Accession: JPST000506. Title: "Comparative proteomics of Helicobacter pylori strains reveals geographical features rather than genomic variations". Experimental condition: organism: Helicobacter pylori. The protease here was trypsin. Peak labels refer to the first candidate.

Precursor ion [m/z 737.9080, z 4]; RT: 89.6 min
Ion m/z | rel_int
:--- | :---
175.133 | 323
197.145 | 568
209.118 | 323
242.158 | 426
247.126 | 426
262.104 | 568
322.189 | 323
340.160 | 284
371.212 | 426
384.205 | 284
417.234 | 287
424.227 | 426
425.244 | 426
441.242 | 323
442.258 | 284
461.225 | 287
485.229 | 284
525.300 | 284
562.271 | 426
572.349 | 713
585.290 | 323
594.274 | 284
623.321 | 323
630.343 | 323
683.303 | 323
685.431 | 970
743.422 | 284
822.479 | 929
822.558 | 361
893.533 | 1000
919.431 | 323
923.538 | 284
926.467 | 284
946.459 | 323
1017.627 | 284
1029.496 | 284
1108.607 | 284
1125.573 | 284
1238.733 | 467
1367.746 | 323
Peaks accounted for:
572.349	y5
685.431	y6 +L
822.479	y7 +H
893.533	y8 +A
1238.733	y11 +LTM
1367.746	y12 +E
630.343	b6
743.422	b7 +I
442.258	y4-NH3
923.538	b9-H2O
1108.607	b11-H2O
322.189	AHL internal
485.229	PTANT internal
Match: GIVVM(ox)NIPTANTIAAVELTMAHLINAVR
Assignment confidence: high, 90%
Chemical formula: C129H222N36O38S2; Calculated monoisotopic mass: 2947.5987 Da; Precursor error: +1.4 ppm; Share of listed intensity explained: 41%; Precursor neutral mass: 2947.603 Da; Stretches of unproven order: G1-N6, P8-V16, L18-M20, I24-R28